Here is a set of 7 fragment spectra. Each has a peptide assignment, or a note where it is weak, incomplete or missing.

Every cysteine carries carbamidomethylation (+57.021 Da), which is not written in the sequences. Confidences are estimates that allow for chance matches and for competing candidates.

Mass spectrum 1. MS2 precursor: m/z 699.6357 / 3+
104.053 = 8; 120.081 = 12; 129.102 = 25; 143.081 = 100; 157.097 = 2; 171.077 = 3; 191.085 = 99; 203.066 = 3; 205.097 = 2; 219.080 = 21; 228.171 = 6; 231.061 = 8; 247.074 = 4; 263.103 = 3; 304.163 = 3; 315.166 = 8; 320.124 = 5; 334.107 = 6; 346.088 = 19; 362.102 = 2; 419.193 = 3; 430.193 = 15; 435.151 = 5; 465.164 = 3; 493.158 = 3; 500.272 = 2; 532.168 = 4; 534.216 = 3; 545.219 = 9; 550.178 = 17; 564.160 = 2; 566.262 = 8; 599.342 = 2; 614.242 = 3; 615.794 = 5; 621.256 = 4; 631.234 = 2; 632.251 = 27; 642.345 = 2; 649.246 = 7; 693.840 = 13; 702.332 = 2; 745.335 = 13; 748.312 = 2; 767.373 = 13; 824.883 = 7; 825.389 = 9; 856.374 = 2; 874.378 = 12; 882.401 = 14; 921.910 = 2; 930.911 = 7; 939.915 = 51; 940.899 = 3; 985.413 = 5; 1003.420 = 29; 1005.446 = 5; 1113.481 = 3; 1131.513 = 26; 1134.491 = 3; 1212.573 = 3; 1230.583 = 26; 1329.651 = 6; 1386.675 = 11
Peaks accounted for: 315.166: y3, 430.193: y4, 545.219: y5, 632.251: y6, 745.335: y7, 874.378: y8, 1003.420: y9, 1131.513: y10, 566.262: y10++, 1230.583: y11, 615.794: y11++, 1329.651: y12, 1386.675: y13, 693.840: y13++, 767.373: y14++, 824.883: y15++, 882.401: y16++, 939.915: y17++, 219.080: b2, 334.107: b3, 564.160: b5, 129.102: y1-H2O, 614.242: y6-H2O, 856.374: y8-H2O, 985.413: y9-H2O, 1212.573: y11-H2O, 930.911: y17-H2O++, 191.085: a2, 157.097: internal GV, 203.066: internal SD, 205.097: internal FG, 228.171: internal VK, 231.061: internal DD, 247.074: internal MD, 263.103: internal DF, 304.163: internal FGV, 320.124: internal DFG, 346.088: internal DDD, 362.102: internal MDD, 419.193: internal DFGV, 435.151: internal DDFG, 493.158: internal DDDF, 500.272: internal KEEI, 104.053: immonium M, 120.081: immonium F, 825.389: y15++ iso1
Proposed peptide: SMDDDFGVVKEEISDDN(-17.03)AK
Match confidence: 0.75
Not ruled out: other, probability 0.25

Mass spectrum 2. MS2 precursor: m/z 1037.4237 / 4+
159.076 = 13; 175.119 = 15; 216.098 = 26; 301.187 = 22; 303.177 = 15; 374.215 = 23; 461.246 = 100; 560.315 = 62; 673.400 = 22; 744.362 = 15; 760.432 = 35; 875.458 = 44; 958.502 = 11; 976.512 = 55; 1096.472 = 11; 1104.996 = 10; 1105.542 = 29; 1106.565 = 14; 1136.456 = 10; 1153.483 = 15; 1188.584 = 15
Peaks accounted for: 175.119: y1, 303.177: y2, 374.215: y3, 461.246: y4, 560.315: y5, 673.400: y6, 760.432: y7, 875.458: y8, 976.512: y9, 1105.542: y10, 159.076: b2, 216.098: b3, 744.362: b8, 958.502: y9-H2O, 1188.584: y11-H3PO4, 1096.472: b22-H3PO4++, 1136.456: b22-H2O++, 1153.483: b23-H3PO4++
Proposed peptide: TGGIGDSRPPS(+79.97)FHPHAGGGS(+79.97)QENLDNDT(+79.97)ETDSLVSAQR
Match confidence: 0.50
Not ruled out: TGGIGDS(+79.97)RPPS(+79.97)FHPHAGGGS(+79.97)QENLDNDTETDSLVSAQR, probability 0.10; TGGIGDS(+79.97)RPPSFHPHAGGGS(+79.97)QENLDNDT(+79.97)ETDSLVSAQR, probability 0.05; TGGIGDS(+79.97)RPPS(+79.97)FHPHAGGGSQENLDNDT(+79.97)ETDSLVSAQR, probability 0.05; other, probability 0.30
The peaks do not settle the modification site.

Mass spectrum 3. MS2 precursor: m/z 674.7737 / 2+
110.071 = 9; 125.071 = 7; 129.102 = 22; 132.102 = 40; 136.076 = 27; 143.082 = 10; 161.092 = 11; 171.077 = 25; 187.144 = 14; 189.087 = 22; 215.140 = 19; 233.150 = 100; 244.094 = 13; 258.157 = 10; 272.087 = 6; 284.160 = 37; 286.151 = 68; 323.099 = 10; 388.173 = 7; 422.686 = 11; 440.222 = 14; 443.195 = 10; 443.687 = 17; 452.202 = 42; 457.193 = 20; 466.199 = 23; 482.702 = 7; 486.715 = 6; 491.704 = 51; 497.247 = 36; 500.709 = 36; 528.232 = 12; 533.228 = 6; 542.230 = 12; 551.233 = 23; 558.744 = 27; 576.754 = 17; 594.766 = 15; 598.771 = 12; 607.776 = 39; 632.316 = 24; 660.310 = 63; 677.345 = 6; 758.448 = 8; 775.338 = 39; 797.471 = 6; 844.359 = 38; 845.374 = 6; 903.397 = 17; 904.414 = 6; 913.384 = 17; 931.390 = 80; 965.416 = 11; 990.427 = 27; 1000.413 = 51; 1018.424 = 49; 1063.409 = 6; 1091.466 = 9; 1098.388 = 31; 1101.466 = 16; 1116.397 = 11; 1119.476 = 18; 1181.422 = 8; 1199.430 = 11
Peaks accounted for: 132.102: y1, 233.150: y2, 286.151: b2, 440.222: b4, 497.247: b5, 660.310: b6, 775.338: b7, 388.173: b7++, 1116.397: b10, 215.140: y2-H2O, 965.416: y10-H3PO4, 844.359: b8-H3PO4, 422.686: b8-H3PO4++, 931.390: b9-H3PO4, 466.199: b9-H3PO4++, 1018.424: b10-H3PO4, 1098.388: b10-H2O, 1119.476: b11-H3PO4, 1199.430: b11-H2O, 258.157: a2, 632.316: a6, 161.092: internal ST-CO, 171.077: internal ST-H2O, 189.087: internal ST, 136.076: immonium Y
Proposed peptide: REPGGYDS(+79.97)SSTL
Match confidence: 0.90
Not ruled out: REPGGYDSS(+79.97)STL, probability 0.05
The peaks do not settle the modification site.
Bond coverage: 7 of 11

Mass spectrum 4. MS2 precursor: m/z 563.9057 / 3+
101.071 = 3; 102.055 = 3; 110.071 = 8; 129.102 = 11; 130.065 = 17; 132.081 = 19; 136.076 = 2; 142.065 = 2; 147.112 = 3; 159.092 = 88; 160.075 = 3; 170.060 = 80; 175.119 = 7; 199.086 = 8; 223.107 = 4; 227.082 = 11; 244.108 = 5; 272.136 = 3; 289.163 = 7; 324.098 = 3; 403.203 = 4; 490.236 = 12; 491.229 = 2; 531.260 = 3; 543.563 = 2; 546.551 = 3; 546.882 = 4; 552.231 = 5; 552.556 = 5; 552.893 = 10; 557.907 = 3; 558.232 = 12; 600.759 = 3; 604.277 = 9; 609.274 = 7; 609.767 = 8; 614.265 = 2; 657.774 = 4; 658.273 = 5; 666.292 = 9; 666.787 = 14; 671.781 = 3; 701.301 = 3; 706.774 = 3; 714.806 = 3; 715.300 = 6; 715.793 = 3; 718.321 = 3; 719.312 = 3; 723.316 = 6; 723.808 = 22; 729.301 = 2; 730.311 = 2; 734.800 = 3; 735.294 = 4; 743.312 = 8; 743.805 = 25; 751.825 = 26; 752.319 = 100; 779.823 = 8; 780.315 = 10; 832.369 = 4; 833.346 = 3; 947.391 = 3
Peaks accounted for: 175.119: y1, 289.163: y2, 403.203: y3, 490.236: y4, 604.277: y5, 718.321: y6, 832.369: y7, 947.391: y8, 609.274: y10++, 666.787: y11++, 723.808: y12++, 752.319: y13++, 244.108: b2, 743.312: b6, 272.136: y2-NH3, 701.301: y6-NH3, 600.759: y10-NH3++, 657.774: y11-H2O++, 658.273: y11-NH3++, 714.806: y12-H2O++, 715.300: y12-NH3++, 743.805: y13-NH3++, 557.907: prec-H2O+++, 558.232: prec-NH3+++, 159.092: immonium W
Proposed peptide: WGNN(+0.98)NRDNNNSNNR
Match confidence: 0.40
Not ruled out: WGN(+0.98)NNRDNNNSNNR, probability 0.25; WGNNN(+0.98)RDNNNSNNR, probability 0.25
The peaks do not settle the modification site.

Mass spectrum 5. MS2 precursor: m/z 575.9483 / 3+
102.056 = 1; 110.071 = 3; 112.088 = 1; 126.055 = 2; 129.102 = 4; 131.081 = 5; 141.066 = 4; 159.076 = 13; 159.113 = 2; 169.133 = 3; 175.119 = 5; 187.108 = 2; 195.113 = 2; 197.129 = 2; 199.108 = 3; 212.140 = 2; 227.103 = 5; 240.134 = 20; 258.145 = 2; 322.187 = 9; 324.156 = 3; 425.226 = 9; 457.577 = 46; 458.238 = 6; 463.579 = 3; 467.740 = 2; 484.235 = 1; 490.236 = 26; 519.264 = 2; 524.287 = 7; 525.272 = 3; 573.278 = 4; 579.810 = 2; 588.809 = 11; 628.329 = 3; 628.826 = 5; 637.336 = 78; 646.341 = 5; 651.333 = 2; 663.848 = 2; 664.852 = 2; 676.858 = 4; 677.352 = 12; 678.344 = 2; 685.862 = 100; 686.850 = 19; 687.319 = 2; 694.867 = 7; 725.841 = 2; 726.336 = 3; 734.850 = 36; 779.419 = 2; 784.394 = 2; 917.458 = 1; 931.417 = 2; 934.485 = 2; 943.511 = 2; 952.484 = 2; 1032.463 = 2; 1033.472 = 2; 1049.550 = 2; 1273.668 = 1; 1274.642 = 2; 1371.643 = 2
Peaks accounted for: 175.119: y1, 322.187: y2, 931.417: y7, 1032.463: y8, 573.278: y9++, 1371.643: y11, 734.850: y12++, 490.236: y12+++, 159.076: b2, 258.145: b3, 519.264: y4-H3PO4, 934.485: y8-H3PO4, 524.287: y9-H3PO4++, 588.809: y10-H3PO4++, 1273.668: y11-H3PO4, 637.336: y11-H3PO4++, 685.862: y12-H3PO4++, 725.841: y12-H2O++, 726.336: y12-NH3++, 141.066: b2-H2O, 240.134: b3-H2O, 131.081: a2, 159.113: internal SV-CO, 169.133: internal VP-CO, 187.108: internal SV, 195.113: internal PP, 197.129: internal VP, 199.108: internal PE-CO, 227.103: internal PE, 324.156: internal PPE, 102.056: immonium E, 112.088: immonium R-NH3, 1033.472: y8 iso1
Proposed peptide: ASVPPELTASRQS(+79.97)FR
Match confidence: 0.75
Not ruled out: ASVPPELTAS(+79.97)RQSFR, probability 0.20
The peaks do not settle the modification site.

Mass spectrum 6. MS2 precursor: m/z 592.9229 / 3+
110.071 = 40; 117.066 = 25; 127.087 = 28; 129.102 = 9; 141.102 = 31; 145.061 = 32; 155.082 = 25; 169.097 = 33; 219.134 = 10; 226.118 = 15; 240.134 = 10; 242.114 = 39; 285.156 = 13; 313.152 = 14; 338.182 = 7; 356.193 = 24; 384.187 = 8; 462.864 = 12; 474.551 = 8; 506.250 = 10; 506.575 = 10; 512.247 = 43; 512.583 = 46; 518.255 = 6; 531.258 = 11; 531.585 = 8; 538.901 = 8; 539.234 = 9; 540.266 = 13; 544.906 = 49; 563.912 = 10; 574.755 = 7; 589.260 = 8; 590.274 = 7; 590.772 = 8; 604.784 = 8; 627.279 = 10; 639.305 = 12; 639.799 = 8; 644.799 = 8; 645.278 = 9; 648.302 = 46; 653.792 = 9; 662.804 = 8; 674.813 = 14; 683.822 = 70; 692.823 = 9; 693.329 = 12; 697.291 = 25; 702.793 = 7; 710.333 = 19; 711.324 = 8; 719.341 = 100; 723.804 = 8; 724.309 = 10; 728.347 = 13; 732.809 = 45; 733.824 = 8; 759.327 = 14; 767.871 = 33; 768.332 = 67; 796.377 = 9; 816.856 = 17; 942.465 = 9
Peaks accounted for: 219.134: y2, 356.193: y3, 589.260: y9++, 697.291: y11++, 732.809: y12++, 768.332: y13++, 816.856: y14++, 544.906: y14+++, 563.912: y15+++, 145.061: b2, 242.114: b3, 313.152: b4, 384.187: b5, 338.182: y3-H2O, 942.465: y8-H3PO4, 540.266: y9-H3PO4++, 604.784: y10-H3PO4++, 648.302: y11-H3PO4++, 683.822: y12-H3PO4++, 723.804: y12-H2O++, 719.341: y13-H3PO4++, 759.327: y13-H2O++, 767.871: y14-H3PO4++, 796.377: y15-H3PO4++, 117.066: a2, 285.156: a4, 127.087: internal GP-CO, 141.102: internal PA-CO, 155.082: internal GP, 169.097: internal PA, 226.118: internal GPA, 240.134: internal PAA, 110.071: immonium H, 724.309: y12-H2O++ iso1
Proposed peptide: SGPAASEHS(+79.97)HRSHHSL
Match confidence: 0.60
Not ruled out: SGPAASEHSHRS(+79.97)HHSL, probability 0.35
The peaks do not settle the modification site.

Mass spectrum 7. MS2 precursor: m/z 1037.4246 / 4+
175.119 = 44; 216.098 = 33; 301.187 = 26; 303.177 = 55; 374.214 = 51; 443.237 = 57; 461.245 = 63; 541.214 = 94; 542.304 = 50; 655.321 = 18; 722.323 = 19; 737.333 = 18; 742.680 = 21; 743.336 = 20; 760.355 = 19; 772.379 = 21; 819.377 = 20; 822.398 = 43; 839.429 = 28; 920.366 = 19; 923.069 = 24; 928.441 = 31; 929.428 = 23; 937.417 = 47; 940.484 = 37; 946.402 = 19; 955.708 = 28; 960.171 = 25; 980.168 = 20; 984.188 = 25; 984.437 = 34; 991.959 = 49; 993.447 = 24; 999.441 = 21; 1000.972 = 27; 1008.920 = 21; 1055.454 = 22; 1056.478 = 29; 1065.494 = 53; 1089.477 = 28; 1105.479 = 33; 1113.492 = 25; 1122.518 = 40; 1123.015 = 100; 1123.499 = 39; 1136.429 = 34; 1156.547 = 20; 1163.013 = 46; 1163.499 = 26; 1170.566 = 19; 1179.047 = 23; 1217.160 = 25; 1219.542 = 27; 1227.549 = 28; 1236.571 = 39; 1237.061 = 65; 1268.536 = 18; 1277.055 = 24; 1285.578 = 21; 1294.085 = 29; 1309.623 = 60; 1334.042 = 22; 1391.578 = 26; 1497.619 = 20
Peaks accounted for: 175.119: y1, 303.177: y2, 374.214: y3, 541.214: y4, 920.366: y7, 1136.429: y9, 216.098: b3, 1309.623: b13, 655.321: b13++, 772.379: b15++, 1000.972: b21++, 1065.494: b22++, 1122.518: b23++, 1179.047: b24++, 1236.571: b25++, 443.237: y4-H3PO4, 542.304: y5-H3PO4, 822.398: y7-H3PO4, 937.417: y8-H3PO4, 928.441: b20-NH3++, 991.959: b21-H2O++, 1056.478: b22-H2O++, 1113.492: b23-H2O++, 1227.549: b25-H2O++, 1497.619: b29-NH3++, 1123.015: b23++ iso1
Proposed peptide: TGGIGDSRPPSFHPHAGGGSQENLDNDT(+79.97)ETDS(+79.97)LVS(+79.97)AQR
Match confidence: 0.70
Not ruled out: TGGIGDSRPPSFHPHAGGGSQENLDNDTET(+79.97)DS(+79.97)LVS(+79.97)AQR, probability 0.10; TGGIGDSRPPSFHPHAGGGS(+79.97)QENLDNDTETDS(+79.97)LVS(+79.97)AQR, probability 0.05; other, probability 0.15
The peaks do not settle the modification site.

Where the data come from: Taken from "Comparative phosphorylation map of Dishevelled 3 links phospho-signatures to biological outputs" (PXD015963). The sample derives from Homo sapiens. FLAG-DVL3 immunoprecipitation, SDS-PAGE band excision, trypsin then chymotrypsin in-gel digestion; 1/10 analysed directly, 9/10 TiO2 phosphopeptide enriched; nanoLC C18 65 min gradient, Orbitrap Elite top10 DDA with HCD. Cleaved with trypsin. Fragment spectra were generated by HCD and measured on LTQ Orbitrap Elite.